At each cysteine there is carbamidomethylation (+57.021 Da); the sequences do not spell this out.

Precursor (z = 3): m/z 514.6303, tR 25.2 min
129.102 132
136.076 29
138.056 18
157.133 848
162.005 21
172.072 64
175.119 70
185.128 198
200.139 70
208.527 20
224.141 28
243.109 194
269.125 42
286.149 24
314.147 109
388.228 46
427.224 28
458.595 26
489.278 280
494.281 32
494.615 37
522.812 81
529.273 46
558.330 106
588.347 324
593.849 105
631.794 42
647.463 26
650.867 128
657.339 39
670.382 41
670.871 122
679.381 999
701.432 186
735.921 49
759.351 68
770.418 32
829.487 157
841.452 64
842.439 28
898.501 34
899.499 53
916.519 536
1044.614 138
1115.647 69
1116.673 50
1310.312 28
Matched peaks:
| m/z | ion |
|---|---|
| 175.119 | y1 +R |
| 388.228 | y3 +NV |
| 489.278 | y4 +T |
| 588.347 | y5 +V |
| 701.432 | y6 +I |
| 829.487 | y7 +Q |
| 916.519 | y8 +S |
| 1044.614 | y9 +K |
| 522.812 | y9++ |
| 1115.647 | y10 +A |
| 558.330 | y10++ |
| 593.849 | y11++ +A |
| 650.867 | y12++ +N |
| 679.381 | y13++ +G |
| 735.921 | y14++ +I |
| 185.128 | b2 +AI |
| 427.224 | b5 +GNA |
| 841.452 | b9 |
| 898.501 | y8-H2O |
| 899.499 | y8-NH3 |
| 670.382 | y13-H2O++ |
| 670.871 | y13-NH3++ |
| 224.141 | b3-H2O |
| 157.133 | a2 |
| 172.072 | GN internal |
| 200.139 | AK internal |
| 243.109 | GNA internal |
| 314.147 | GNAA internal |
Interpretation: AIGNAAKSQIVTNVR
ID confidence: 0.99
Other possibilities: none close
Mods: none
Molecular formula: C65H116N22O21
Precursor mass error: +0.3 ppm
Explained intensity: 87%
Observed mass: 1540.869 Da

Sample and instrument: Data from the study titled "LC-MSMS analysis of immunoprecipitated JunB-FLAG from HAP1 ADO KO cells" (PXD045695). Material from Homo sapiens was analysed. Experimental condition: strain: HAP1; material: cells; genotype: ADO knockout, transfected with JUNB-FLAG plasmid; health: chronic myelogenous leukemia derived cell line; treatment: non-targeting control siRNA; dose: 25 nM siRNA; medium: IMDM; extract: JUNB-FLAG immunoprecipitation (Flag-Trap), Arg-C digest. MS2 spectra: HCD, acquired on Orbitrap Eclipse.